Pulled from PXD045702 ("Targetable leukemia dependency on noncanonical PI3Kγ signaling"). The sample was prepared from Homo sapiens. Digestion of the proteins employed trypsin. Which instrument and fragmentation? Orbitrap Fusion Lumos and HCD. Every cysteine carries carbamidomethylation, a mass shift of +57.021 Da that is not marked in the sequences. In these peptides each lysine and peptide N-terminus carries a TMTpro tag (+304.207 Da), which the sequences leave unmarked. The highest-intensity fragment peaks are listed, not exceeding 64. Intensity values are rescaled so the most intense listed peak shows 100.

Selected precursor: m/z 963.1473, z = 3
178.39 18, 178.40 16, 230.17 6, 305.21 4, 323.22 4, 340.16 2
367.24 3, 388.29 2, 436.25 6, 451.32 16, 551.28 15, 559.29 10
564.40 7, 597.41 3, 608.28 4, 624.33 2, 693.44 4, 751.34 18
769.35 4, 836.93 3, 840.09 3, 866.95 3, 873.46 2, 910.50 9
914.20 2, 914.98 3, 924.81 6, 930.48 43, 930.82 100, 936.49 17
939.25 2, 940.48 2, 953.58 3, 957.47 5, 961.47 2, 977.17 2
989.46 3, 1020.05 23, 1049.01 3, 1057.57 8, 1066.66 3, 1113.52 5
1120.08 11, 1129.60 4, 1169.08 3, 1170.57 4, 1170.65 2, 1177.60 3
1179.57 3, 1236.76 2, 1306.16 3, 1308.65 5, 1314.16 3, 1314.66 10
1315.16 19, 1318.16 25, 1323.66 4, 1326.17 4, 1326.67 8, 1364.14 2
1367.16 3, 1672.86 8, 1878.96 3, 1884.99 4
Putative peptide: MDMS[+79.9663]PLRPQNYLFGCELK (confident)
Modified residues: phosphorylation on S4
Formula: C112[13C]14H202N27[15N]4O37PS3
Calculated monoisotopic mass: 2886.4129 Da
Precursor mass error: +2.5 ppm
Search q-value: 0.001
Protein: Nucleophosmin (NPM1, P06748)
Position in protein: 7-24
Taxon: Homo sapiens
Precursor neutral mass: 2886.420 Da
Termini: one end was not made by the enzyme
Residues whose order the peaks leave open: M3-S4, P5-L6, P8-Y11, G14-C15
Fragment assignments:
178.39 18 [n/a], 178.40 16 [n/a], 230.17 6 [n/a], 305.21 4 [intact tag], 323.22 4 [n/a], 340.16 2 [internal-PQN]
367.24 3 [internal-PLR], 388.29 2 [n/a], 436.25 6 [b1+], 451.32 16 [y1+], 551.28 15 [b2+], 559.29 10 [b7-H3PO4++]
564.40 7 [y2+], 597.41 3 [n/a], 608.28 4 [b7++], 624.33 2 [n/a], 693.44 4 [y3+], 751.34 18 [b4-H3PO4+]
769.35 4 [n/a], 836.93 3 [y11++], 840.09 3 [n/a], 866.95 3 [b12-H3PO4++], 873.46 2 [n/a], 910.50 9 [y5+]
914.20 2 [n/a], 914.98 3 [y12++], 924.81 6 [n/a], 930.48 43 [p-H3PO4+++], 930.82 100 [p-H3PO4+++ M+1], 936.49 17 [n/a]
939.25 2 [n/a], 940.48 2 [b13-H3PO4++], 953.58 3 [n/a], 957.47 5 [p-NH3+++], 961.47 2 [b6-H3PO4+], 977.17 2 [n/a]
989.46 3 [b13++], 1020.05 23 [y14++], 1049.01 3 [b15-H3PO4++], 1057.57 8 [y6+], 1066.66 3 [n/a], 1113.52 5 [b16-H3PO4++]
1120.08 11 [y16-H3PO4++], 1129.60 4 [n/a], 1169.08 3 [y16++], 1170.57 4 [n/a], 1170.65 2 [y7+], 1177.60 3 [y17-H3PO4++]
1179.57 3 [n/a], 1236.76 2 [n/a], 1306.16 3 [n/a], 1308.65 5 [n/a], 1314.16 3 [n/a], 1314.66 10 [n/a]
1315.16 19 [n/a], 1318.16 25 [n/a], 1323.66 4 [n/a], 1326.17 4 [n/a], 1326.67 8 [n/a], 1364.14 2 [n/a]
1367.16 3 [n/a], 1672.86 8 [y11+], 1878.96 3 [n/a], 1884.99 4 [n/a]